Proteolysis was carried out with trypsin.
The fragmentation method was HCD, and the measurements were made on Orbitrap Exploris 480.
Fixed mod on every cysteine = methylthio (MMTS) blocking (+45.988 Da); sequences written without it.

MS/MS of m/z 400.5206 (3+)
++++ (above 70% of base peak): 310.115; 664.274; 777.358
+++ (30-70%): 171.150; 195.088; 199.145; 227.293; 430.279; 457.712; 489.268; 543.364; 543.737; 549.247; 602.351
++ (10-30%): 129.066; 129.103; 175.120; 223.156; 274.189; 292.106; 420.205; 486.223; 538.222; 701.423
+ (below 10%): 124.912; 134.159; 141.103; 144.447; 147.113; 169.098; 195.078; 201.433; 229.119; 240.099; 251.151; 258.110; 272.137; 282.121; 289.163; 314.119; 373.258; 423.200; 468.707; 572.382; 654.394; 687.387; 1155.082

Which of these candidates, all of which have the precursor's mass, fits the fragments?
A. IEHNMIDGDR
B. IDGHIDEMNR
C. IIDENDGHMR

B.

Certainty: firm
Fragment assignments: y1 at 175.120; b2 at 229.119; y2-17 at 272.137; y2 at 289.163; int. DGH at 310.115; y3 at 420.205; b4 at 423.200; y7^2 at 457.712; y8^2 at 486.223; y9^2 at 543.737; y4 at 549.247; y5 at 664.274; y6 at 777.358